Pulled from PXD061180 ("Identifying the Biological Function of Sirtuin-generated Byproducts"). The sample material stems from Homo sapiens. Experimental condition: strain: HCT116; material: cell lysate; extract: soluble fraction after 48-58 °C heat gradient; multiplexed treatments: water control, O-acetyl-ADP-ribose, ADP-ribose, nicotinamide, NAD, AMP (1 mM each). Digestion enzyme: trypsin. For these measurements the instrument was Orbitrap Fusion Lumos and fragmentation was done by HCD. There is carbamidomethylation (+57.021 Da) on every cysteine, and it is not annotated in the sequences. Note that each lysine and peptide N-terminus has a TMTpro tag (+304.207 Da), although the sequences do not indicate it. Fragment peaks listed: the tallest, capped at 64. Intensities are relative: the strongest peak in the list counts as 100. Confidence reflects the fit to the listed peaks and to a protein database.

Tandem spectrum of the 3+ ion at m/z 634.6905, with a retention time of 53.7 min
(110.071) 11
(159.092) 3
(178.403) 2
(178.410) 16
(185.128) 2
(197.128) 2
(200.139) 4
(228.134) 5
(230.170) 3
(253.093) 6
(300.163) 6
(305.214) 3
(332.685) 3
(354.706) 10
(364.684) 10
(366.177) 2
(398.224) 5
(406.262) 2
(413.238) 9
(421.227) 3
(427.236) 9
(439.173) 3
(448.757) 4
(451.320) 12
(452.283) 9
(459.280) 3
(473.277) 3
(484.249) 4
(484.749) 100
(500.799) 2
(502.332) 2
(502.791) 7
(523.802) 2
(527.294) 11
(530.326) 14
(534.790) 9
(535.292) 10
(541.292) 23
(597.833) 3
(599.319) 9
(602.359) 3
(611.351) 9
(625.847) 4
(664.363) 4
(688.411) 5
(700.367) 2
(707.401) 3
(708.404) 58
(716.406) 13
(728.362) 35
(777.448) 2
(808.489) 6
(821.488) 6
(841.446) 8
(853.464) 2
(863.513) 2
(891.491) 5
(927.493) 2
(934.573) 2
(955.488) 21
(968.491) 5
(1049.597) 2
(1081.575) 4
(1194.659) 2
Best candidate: PQWHDLLPCK
Probability: 99%
Formula: C75[13C]14H138N18[15N]4O21S
Precursor mass error: +0.9 ppm
Intensity explained: 57%
Cleavages seen: 8 of 9
Protein match: DnaJ homolog subfamily C member 1 (DNAJC1, Q96KC8)
Location: 217-226
Species: Homo sapiens
Interpreted peaks:
imm(H): 110.071
imm(W): 159.092
int HD: 253.093
whole tag: 305.214
y3²⁺: 354.706
int HDL: 366.177
b4²⁺: 427.236
int WHD: 439.173
y1: 451.320
y5-NH3²⁺: 459.280
b5²⁺: 484.749
a2: 502.332
b2: 530.326
b6²⁺: 541.292
b7²⁺: 597.833
y2: 611.351
a3: 688.411
y3: 708.404
b3: 716.406
y4: 821.488
b4: 853.464
y5: 934.573
b5: 968.491
y6: 1049.597
b6: 1081.575
b7: 1194.659